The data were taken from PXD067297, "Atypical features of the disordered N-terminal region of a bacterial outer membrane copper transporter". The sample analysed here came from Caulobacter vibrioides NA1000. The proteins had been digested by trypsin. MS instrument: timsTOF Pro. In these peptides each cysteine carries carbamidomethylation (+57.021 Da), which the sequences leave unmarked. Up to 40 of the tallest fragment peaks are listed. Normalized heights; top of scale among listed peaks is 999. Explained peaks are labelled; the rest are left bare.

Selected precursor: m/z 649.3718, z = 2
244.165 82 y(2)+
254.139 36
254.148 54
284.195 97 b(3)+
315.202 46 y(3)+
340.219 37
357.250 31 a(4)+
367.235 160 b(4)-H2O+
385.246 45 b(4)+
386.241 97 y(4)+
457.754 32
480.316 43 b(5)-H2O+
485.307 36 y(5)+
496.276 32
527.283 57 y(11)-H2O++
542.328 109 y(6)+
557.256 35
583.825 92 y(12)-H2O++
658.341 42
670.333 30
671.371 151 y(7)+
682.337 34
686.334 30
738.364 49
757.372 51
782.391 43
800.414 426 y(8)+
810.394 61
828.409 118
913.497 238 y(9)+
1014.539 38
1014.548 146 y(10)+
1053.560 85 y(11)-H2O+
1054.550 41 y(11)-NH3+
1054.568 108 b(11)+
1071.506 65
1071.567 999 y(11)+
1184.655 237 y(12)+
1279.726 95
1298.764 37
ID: IIGTIEEGVAAPK (very high, 99%)
Mods: none | Share of listed intensity explained: 78% | Cleavages seen: 11 of 12 | Protein's organism: Caulobacter vibrioides | Observed mass: 1296.729 Da